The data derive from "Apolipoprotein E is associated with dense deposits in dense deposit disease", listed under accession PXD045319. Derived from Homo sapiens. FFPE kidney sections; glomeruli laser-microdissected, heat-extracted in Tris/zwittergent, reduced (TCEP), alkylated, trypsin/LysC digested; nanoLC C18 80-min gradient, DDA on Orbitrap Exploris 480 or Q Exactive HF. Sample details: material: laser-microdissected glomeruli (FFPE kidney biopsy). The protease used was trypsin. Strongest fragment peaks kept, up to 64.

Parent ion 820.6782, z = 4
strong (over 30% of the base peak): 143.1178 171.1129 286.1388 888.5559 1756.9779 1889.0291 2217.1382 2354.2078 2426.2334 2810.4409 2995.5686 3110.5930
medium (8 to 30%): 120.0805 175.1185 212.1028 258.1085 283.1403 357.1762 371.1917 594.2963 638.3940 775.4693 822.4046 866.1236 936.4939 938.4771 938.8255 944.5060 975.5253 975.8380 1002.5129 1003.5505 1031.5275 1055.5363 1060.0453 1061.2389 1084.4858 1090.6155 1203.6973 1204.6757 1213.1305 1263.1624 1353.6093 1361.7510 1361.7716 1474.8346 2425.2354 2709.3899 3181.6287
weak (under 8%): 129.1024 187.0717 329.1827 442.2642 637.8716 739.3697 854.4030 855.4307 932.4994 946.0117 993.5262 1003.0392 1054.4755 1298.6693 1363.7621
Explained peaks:
| m/z | ion |
|---|---|
| 175.1185 | y1 +R |
| 775.4693 | y6 |
| 888.5559 | y7 +L |
| 1090.6155 | y9 +SD |
| 1203.6973 | y10 +L |
| 637.8716 | y11++ +A |
| 1361.7716 | y12 +S |
| 1474.8346 | y13 +L |
| 1756.9779 | y16 +PNA |
| 944.5060 | y17++ +M |
| 2217.1382 | y20 +VDD |
| 2354.2078 | y21 +H |
| 2425.2354 | y22 +A |
| 1213.1305 | y22++ |
| 2709.3899 | y25 +NAV |
| 2810.4409 | y26 +T |
| 171.1129 | b2 +VA |
| 286.1388 | b3 +D |
| 357.1762 | b4 +A |
| 993.5262 | y18-NH3++ |
| 739.3697 | b8-NH3 |
| 143.1178 | a2 |
| 329.1827 | a4 |
| 187.0717 | int. AD |
| 212.1028 | int. PN |
| 258.1085 | int. ADA |
| 283.1403 | int. PNA |
| 371.1917 | int. ADAL |
| 2426.2334 | y22 iso1 |
Putative IDs:
1) VADALTNAVAHVDDMPNALSALSDLHAHK(me)LR, high, 85%
PTMs: methylation on K29 | Chemical formula: C141H231N43O45S | Error: +0.2 ppm | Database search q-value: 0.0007 | Species: Homo sapiens